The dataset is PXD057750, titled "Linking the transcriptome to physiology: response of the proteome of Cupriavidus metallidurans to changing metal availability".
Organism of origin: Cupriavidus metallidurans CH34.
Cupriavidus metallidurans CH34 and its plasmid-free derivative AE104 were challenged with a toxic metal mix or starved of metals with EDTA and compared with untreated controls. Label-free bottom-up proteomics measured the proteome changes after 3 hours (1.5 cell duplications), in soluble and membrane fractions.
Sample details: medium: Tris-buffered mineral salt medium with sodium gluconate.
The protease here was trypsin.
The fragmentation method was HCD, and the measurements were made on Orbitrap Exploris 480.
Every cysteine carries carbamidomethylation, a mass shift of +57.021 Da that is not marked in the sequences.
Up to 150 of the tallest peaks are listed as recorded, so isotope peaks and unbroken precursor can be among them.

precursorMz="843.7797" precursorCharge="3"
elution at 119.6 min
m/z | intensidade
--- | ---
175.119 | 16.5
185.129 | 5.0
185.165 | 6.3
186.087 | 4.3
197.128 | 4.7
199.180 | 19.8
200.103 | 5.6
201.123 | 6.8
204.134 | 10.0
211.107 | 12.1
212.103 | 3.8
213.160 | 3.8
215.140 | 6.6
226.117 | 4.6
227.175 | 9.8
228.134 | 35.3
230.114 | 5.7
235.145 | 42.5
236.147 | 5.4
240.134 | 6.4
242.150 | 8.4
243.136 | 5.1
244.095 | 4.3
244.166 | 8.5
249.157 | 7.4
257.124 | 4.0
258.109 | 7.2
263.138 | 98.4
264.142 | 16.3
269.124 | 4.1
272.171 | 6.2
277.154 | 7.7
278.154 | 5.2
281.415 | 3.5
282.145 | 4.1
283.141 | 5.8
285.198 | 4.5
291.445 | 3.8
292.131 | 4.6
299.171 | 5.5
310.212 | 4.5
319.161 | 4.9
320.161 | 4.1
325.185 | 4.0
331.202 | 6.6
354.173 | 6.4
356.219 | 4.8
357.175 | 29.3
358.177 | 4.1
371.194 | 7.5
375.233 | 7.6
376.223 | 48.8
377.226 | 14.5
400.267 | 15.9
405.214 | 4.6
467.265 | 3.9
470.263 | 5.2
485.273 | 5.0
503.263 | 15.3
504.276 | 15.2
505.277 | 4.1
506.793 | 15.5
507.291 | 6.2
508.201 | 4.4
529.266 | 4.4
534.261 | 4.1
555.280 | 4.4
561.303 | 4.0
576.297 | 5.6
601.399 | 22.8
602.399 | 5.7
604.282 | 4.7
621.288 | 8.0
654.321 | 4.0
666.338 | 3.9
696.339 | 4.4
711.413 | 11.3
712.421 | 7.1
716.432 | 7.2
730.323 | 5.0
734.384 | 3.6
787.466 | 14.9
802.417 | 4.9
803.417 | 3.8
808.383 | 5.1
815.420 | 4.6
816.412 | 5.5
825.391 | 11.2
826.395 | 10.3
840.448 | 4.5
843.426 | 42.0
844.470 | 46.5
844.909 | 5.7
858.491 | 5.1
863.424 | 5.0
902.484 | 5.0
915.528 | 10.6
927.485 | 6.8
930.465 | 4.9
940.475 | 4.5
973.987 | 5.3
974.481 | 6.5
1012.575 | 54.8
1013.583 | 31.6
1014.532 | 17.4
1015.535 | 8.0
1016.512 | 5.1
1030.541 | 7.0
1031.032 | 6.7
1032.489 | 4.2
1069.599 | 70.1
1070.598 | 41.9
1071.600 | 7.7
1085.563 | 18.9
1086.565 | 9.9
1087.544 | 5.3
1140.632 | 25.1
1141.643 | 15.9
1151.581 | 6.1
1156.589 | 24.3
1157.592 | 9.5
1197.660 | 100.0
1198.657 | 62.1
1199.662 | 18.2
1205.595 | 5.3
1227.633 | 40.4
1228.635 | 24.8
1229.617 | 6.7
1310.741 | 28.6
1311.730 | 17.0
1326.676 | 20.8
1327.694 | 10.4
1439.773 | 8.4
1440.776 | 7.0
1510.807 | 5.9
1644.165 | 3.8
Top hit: VQELLSSDFALVAAASSEPVDKPR
Reliability: very strong
Molecular formula: C111H181N29O38
Precursor error: +2.0 ppm
Explained intensity: 24%
Backbone bonds with an ion: 18 of 23
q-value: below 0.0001
Identified fragments:
y1	175.12
b2-NH3	211.11
internal AAS-H2O	212.10
b2	228.13
internal AAS	230.11
internal VAA	242.15
y2	272.17
y5-NH3++	299.17
internal ELL	356.22
b3	357.18
b3 iso1	358.18
internal QEL	371.19
y3	400.27
b4	470.26
y6	711.41
y6 iso1	712.42
y7	840.45
y8	927.49
y18++	930.47
y19++	973.99
y19++ iso1	974.48
y9	1014.53
y9 iso1	1015.54
y20++	1030.54
y10	1085.56
y10 iso1	1086.57
y22++	1151.58
y11	1156.59
y11 iso1	1157.59
y12	1227.63
y12 iso1	1228.64
y13	1326.68
y14	1439.77
y14 iso1	1440.78
y15	1510.81